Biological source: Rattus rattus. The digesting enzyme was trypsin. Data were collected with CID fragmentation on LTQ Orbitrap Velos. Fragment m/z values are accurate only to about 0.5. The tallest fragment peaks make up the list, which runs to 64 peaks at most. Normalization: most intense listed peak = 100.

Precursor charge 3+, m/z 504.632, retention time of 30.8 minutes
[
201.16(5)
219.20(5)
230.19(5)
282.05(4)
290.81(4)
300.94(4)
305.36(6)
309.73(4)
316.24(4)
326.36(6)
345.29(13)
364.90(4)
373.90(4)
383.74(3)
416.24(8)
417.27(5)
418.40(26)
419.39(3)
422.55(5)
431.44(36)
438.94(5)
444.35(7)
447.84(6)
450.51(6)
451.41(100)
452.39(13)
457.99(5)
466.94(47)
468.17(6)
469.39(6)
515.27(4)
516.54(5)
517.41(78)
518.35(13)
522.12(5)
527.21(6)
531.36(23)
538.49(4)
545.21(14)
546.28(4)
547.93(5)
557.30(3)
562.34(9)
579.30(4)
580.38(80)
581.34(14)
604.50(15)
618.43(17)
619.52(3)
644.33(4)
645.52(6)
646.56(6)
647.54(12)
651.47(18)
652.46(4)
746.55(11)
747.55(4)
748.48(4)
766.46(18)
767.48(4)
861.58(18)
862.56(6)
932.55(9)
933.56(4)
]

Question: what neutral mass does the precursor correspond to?
1510.874 Da, obtained as 3 × (m/z − 1.00728).

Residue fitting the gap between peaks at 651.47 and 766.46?
Gap of 114.99 observed, consistent with residue mass 115.03 for aspartate (D).

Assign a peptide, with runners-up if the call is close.
(itraq8)-LVTQDAEK(itraq8) - 99%

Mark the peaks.
y1 451.41
y2 580.38
b2 517.41
b6^2+ 466.94
b5^2+ 431.44
b1 418.40
b7^2+ 531.36
y4 766.46
b5 861.58
y3 651.47
b3 618.43
y2 isotope 581.34
y1 isotope 452.39
b2 isotope 518.35
b4 746.55
b6 932.55
y2-H2O 562.34
y5^2+ 447.84
b5 isotope 862.56
y7^2+ 547.93
b4^2+ 373.90
y3 isotope 652.46
y4 isotope 767.48
b6 isotope 933.56
b4 isotope 747.55
b1 isotope 419.39
y4^2+ 383.74
b3 isotope 619.52

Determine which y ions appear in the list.
y1, y2, y3, y4, y5 and y7.

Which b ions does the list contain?
b1, b2, b3, b4, b5, b6 and b7.

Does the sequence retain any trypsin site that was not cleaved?
No site was missed.